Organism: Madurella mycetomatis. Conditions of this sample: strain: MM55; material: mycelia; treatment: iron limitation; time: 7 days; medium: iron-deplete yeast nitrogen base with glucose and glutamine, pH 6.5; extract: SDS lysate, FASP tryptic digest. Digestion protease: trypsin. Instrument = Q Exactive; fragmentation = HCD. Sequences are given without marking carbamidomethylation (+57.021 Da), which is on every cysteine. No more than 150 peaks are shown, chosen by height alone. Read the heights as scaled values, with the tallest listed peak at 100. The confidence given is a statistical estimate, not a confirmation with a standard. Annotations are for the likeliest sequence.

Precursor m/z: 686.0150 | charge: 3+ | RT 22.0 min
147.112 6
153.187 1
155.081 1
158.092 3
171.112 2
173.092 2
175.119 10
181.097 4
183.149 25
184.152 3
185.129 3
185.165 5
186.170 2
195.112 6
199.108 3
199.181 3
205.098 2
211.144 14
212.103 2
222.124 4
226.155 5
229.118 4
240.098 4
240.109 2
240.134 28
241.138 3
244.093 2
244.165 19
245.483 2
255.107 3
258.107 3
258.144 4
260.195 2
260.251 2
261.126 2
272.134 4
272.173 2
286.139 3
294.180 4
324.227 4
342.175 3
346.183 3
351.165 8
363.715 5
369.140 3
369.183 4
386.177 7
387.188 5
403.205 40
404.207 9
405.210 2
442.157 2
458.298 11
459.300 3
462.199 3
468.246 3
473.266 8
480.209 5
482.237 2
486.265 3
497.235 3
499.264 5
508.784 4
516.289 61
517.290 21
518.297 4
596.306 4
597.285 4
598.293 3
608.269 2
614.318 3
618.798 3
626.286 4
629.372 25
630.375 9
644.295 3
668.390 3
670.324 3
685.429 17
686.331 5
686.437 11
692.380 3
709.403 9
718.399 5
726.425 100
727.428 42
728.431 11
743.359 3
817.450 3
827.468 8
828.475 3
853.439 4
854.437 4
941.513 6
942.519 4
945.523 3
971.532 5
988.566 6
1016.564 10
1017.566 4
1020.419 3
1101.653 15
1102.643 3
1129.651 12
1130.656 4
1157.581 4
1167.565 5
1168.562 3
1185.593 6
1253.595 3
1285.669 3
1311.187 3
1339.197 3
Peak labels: y1 at 175.119 | y3 at 346.183 | y4 at 403.205 | y5 at 516.289 | y6 at 629.372 | y7 at 726.425 | y7^2 at 363.715 | y8 at 827.468 | y9 at 941.513 | y11 at 1185.593 | b2 at 258.144 | b3 at 387.188 | b5 at 644.295 | y1-NH3 at 158.092 | y2-NH3 at 272.134 | y4-NH3 at 386.177 | y5-NH3 at 499.264 | y7-NH3 at 709.403 | y11-H2O at 1167.565 | b2-H2O at 240.134 | b4-H2O at 497.235 | b7-H2O at 853.439 | int. LG at 171.112 | int. TP-H2O at 181.097 | int. PI-CO at 183.149 | int. TP at 199.108 | int. PI at 211.144 | int. VE at 229.118 | int. EQ-H2O at 240.098 | int. EQ at 258.107 | int. PIL at 324.227 | int. LGGN at 342.175 | int. PI-CO iso1 at 184.152 | b2-H2O iso1 at 241.138 | y4 iso1 at 404.207 | y4 iso2 at 405.210 | y5 iso1 at 517.290 | y5 iso2 at 518.297 | y6 iso1 at 630.375 | y7 iso1 at 727.428 | y7 iso2 at 728.431 | y8 iso1 at 828.475 | b7-H2O iso1 at 854.437 | y9 iso1 at 942.519 | y11-H2O iso1 at 1168.562
First choice: EKEQEKVEDNTPILGGNR
Assignment confidence: secure, 99%
Not ruled out: -
Modified residues: none
Precursor error: -0.0 ppm
Share of listed intensity explained: 64%
Source protein: Clathrin heavy chain (MMYC01_202947, A0A175WAT4)
Species: Madurella mycetomatis
Measured neutral mass: 2055.023 Da
Order not shown by the fragments: E1-K2, Q4-E5, K6-V7, E8-D9, G16-N17